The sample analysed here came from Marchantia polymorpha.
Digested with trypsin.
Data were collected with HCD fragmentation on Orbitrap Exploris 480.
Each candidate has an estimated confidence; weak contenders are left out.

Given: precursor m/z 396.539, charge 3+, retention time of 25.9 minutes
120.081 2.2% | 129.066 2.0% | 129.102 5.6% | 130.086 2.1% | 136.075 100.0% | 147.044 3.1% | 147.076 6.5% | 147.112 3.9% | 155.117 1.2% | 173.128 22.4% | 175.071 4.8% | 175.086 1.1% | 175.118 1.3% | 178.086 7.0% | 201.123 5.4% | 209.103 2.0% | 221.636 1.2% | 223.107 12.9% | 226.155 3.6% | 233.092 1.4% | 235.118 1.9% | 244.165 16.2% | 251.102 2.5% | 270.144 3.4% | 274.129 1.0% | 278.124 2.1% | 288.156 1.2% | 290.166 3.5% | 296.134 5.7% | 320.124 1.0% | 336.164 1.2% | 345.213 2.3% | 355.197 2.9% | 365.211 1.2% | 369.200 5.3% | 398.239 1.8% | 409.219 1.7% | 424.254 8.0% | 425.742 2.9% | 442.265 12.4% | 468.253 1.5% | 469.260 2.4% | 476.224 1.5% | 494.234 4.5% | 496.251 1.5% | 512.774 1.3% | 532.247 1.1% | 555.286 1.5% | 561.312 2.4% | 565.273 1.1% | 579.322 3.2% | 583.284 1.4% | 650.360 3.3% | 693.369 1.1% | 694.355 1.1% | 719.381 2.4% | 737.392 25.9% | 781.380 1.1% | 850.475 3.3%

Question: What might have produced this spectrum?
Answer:
1) YSSISAHPTPK 0.99

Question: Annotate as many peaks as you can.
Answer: 147.112 y(1), 244.165 y(2), 345.213 y(3), 442.265 y(4), 221.636 y(4)++, 579.322 y(5), 290.166 y(5)++, 650.360 y(6), 737.392 y(7), 369.200 y(7)++, 850.475 y(8), 425.742 y(8)++, 469.260 y(9)++, 512.774 y(10)++, 251.102 b(2), 129.102 y(1)-H2O, 130.086 y(1)-NH3, 226.155 y(2)-H2O, 424.254 y(4)-H2O, 561.312 y(5)-H2O, 719.381 y(7)-H2O, 233.092 b(2)-H2O, 320.124 b(3)-H2O, 223.107 a(2), 147.076 int(SS-CO), 173.128 int(SI-CO), 175.071 int(SS), 201.123 int(SI), 209.103 int(AH), 235.118 int(HP), 270.144 int(SSI-H2O), 278.124 int(SAH-H2O), 288.156 int(SSI), 296.134 int(SAH), 336.164 int(HPT), 409.219 int(ISAH), 136.075 Imm-Y